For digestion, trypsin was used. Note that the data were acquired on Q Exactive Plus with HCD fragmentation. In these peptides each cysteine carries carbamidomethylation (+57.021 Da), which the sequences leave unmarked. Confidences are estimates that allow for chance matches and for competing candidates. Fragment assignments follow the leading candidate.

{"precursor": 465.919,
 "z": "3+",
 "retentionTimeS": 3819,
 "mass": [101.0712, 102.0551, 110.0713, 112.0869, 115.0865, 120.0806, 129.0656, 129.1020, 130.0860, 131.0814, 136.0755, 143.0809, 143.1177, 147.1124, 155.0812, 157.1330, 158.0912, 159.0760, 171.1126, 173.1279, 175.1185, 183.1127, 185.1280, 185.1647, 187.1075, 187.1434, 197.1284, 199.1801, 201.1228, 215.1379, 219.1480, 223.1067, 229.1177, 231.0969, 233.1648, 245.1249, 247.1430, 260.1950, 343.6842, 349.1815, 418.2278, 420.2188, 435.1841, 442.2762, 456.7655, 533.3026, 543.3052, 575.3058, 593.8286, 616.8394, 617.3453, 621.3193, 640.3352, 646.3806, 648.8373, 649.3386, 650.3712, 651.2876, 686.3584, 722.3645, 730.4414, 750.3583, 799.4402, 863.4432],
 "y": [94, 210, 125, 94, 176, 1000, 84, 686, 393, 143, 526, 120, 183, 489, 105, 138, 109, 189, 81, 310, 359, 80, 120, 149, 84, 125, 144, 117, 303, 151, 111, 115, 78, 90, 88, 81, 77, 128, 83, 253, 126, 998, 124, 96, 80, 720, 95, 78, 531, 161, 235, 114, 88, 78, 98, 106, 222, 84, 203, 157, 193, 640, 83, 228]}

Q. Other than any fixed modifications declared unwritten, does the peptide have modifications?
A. Yes, specifically oxidation on M5.

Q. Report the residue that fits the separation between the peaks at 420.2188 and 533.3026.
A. It works out to 113.0838, which fits leucine or isoleucine (L/I) (residue mass 113.0841).

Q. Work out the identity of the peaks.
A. imm. E (102.0551); imm. R-NH3 (112.0869); imm. F (120.0806); y1-NH3 (158.0912); y1 (175.1185); a2 (219.1480); y2-NH3 (245.1249); b2 (247.1430); y3 (349.1815); y4 (420.2188); y5 (533.3026); y10-CH4SO++ (543.3052); y10++ (575.3058); y11-CH4SO++ (616.8394); y11-CH4SO++ isotope (617.3453); b5 (621.3193); y6 (646.3806); y11++ (648.8373); y11++ isotope (649.3386); b6-CH4SO (686.3584); a6 (722.3645); b6 (750.3583); b7-CH4SO (799.4402); b7 (863.4432)

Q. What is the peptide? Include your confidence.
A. VFRAM[Oxidation]ELIASSR
Match confidence: confident

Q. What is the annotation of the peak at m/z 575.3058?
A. At m/z 575.3058: y10++, corresponding to the last 10 residues (RAMELIASSR), charge 2+.

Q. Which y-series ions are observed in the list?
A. y1, y3, y4, y5, y6, y10 and y11.